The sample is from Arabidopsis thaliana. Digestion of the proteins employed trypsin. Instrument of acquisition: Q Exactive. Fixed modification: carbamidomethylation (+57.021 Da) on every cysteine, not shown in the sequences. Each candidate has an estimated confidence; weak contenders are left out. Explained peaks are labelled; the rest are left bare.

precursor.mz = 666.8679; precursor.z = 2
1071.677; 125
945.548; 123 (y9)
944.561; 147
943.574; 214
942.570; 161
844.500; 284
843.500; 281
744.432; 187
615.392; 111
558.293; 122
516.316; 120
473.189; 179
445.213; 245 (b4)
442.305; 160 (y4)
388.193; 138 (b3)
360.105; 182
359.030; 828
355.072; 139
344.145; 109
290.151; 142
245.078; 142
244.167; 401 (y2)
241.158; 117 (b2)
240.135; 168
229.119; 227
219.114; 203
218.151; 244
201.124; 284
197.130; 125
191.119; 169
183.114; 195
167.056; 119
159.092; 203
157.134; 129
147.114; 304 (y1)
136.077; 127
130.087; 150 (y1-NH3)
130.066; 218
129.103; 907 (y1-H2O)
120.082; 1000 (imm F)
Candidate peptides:
* (+27.99)-IVM(+15.99)GLFGEVVPK (0.90)
Modifications: formylation on the N-terminus and oxidation on M3
Molecular formula: C62H101N13O17S
Precursor error: +4.0 ppm
Matched intensity: 38%
Backbone bonds with an ion: 6 of 11
Observed mass: 1331.721 Da
Order taken from the database: I1-V2, L5-E8